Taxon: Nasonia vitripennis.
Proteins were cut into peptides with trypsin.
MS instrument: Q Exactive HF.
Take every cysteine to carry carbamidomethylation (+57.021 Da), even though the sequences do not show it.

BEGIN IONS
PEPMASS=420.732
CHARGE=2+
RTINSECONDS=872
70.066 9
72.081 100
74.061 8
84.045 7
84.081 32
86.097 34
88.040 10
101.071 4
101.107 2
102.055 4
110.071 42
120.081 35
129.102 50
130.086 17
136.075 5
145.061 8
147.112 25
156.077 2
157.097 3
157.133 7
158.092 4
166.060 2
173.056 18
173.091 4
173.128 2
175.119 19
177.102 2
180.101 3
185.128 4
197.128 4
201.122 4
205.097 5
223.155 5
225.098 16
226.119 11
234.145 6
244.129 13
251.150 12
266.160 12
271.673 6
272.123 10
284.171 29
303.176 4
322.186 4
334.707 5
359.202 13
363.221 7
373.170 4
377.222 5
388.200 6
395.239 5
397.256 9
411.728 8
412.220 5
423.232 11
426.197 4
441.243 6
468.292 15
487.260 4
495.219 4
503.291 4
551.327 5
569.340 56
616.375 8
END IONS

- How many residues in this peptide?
  The peptide has 8 residues.

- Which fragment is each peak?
  147.112 (y1 +K), 284.171 (y2 +H), 397.256 (y3 +I), 468.292 (y4 +A), 569.340 (y5 +T), 334.707 (y6^2 +V), 363.221 (y7^2 +G), 173.056 (b2 +DG), 272.123 (b3 +V), 373.170 (b4 +T), 129.102 (y1-H2O), 130.086 (y1-NH3), 266.160 (y2-H2O), 551.327 (y5-H2O), 426.197 (b5-H2O), 88.040 (a1), 145.061 (a2), 244.129 (a3), 411.728 (prec-H2O^2), 412.220 (prec-NH3^2), 157.097 (internal GV), 157.133 (internal AI-CO), 173.091 (internal TA), 173.128 (internal VT-CO), 185.128 (internal AI), 201.122 (internal VT), 223.155 (internal IH-CO), 251.150 (internal IH), 322.186 (internal AIH), 423.232 (internal TAIH), 72.081 (imm(V)), 74.061 (imm(T)), 84.081 (imm(K-NH3)), 86.097 (imm(L/I)), 101.107 (imm(K)), 110.071 (imm(H))

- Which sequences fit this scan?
    DGVTAIHK - secure, 99%

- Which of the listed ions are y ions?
  y1, y2, y3, y4, y5, y6 and y7.

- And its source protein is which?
  AAA+ ATPase domain-containing protein (100121271, A0A7M7G5H3), residues 390 to 397.

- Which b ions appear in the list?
  b2, b3 and b4.